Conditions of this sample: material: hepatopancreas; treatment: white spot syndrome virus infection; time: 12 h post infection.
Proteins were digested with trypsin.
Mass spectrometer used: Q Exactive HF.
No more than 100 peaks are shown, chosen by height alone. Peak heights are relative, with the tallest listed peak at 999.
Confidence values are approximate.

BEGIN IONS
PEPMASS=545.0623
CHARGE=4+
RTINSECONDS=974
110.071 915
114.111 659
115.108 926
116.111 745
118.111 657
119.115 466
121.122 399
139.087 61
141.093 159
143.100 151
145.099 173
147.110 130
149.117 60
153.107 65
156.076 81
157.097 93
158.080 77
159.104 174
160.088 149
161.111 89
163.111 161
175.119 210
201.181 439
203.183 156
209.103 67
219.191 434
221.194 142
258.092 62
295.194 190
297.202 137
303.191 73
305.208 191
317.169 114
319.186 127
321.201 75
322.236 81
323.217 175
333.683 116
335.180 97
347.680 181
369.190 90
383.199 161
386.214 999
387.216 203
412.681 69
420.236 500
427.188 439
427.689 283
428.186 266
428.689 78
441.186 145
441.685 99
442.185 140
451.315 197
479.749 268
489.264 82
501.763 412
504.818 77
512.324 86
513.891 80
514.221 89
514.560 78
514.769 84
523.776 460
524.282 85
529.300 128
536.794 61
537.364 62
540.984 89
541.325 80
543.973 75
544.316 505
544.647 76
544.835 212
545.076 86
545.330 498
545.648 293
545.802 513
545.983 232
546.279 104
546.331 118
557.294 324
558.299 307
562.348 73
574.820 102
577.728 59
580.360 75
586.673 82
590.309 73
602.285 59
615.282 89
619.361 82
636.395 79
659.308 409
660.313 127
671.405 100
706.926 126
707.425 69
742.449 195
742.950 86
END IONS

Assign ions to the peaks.
451.315: y1+, 580.360: y2+, 671.405: y6++, 706.926: y7++, 742.449: y8++, 540.984: y9+++, 586.673: y10+++, 420.236: b1+, 557.294: b2+, 347.680: b3++, 383.199: b4++, 562.348: y2-H2O+, 529.300: a2+, 110.071: imm H, 305.208: cleaved tag, 114.111: reporter ion, 115.108: reporter ion, 116.111: reporter ion, 118.111: reporter ion, 119.115: reporter ion, 121.122: reporter ion, 707.425: y7++ 13C, 742.950: y8++ 13C

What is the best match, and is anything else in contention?
[iTRAQ8plex]-DHHAATEVK[iTRAQ8plex]EK[iTRAQ8plex] 99%